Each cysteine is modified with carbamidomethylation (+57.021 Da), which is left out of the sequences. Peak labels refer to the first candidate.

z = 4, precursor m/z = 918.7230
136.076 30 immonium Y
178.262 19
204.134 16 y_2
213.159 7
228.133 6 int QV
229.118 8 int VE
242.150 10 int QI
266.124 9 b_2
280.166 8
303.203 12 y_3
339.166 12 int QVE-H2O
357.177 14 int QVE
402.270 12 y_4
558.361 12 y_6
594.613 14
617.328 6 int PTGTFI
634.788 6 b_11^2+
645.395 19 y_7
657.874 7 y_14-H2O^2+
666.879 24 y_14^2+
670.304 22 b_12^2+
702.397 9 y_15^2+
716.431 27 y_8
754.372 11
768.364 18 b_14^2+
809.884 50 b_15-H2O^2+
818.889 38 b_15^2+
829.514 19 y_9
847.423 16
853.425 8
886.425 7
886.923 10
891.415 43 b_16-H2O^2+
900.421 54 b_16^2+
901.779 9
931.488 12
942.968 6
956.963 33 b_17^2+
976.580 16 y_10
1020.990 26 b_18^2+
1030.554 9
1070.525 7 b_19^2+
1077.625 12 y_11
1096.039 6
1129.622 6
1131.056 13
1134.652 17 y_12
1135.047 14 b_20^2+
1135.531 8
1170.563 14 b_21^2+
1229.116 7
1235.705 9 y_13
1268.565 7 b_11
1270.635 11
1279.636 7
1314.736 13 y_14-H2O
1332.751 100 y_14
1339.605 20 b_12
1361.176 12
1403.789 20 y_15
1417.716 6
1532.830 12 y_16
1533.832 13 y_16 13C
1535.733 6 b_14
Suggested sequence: HQITDTTNGHYAPVTYIQVEAPTGTFIASGVVVGK (almost certain)
Modified residues: none
Calculated monoisotopic mass: 3670.8631 Da
Precursor error: -0.1 ppm
Matched intensity: 80%
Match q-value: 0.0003
From protein: Glutamyl endopeptidase (sspA, P0C1U8)
Location: 77-111

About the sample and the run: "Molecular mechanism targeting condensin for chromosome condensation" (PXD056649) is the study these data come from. Species of origin: Saccharomyces cerevisiae. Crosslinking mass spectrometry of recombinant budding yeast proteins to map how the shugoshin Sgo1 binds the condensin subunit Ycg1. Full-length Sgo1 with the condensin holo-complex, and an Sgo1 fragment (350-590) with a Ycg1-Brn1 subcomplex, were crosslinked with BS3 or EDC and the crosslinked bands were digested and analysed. Proteins were proteolysed with trypsin. MS used: Orbitrap Fusion Lumos.